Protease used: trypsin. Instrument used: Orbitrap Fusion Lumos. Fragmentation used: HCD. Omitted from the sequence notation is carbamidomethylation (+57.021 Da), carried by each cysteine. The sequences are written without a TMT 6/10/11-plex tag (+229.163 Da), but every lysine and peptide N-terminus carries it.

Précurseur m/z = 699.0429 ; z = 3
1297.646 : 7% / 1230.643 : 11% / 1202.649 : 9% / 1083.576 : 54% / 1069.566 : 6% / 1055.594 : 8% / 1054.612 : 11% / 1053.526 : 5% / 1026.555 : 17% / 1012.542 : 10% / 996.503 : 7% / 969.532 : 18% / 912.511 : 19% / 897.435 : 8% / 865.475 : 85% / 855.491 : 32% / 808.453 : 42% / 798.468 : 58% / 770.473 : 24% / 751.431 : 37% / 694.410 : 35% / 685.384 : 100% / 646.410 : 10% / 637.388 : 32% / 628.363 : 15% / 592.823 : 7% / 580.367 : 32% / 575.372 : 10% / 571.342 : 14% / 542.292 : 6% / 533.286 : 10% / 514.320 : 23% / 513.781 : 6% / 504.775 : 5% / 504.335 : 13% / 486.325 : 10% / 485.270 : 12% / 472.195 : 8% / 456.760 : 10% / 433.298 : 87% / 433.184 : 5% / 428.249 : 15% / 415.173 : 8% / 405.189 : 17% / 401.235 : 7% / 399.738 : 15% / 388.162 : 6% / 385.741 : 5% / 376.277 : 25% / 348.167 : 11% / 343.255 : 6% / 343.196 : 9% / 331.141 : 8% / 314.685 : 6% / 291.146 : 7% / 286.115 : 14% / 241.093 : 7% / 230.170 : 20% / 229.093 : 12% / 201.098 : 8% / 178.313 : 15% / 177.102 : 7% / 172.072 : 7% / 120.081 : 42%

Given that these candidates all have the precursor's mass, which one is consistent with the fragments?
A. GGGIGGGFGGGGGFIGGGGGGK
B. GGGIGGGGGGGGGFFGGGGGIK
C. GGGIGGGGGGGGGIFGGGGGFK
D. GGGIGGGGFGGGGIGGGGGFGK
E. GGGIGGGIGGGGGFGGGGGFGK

E, sequence GGGIGGGIGGGGGFGGGGGFGK.

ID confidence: 99%
Fragment annotation: 120.081 (imm(F)); 172.072 (int GGG); 229.093 (int GGGG); 230.170 (tag ion); 376.277 (y1); 401.235 (b3); 433.298 (y2); 486.325 (a4); 514.320 (b4); 571.342 (b5); 580.367 (y3); 628.363 (b6); 637.388 (y4); 685.384 (b7); 694.410 (y5); 751.431 (y6); 770.473 (a8); 798.468 (b8); 808.453 (y7); 855.491 (b9); 865.475 (y8); 912.511 (b10); 969.532 (b11); 1012.542 (y9); 1026.555 (b12); 1069.566 (y10); 1083.576 (b13); 1202.649 (a14); 1230.643 (b14); 1297.646 (y14)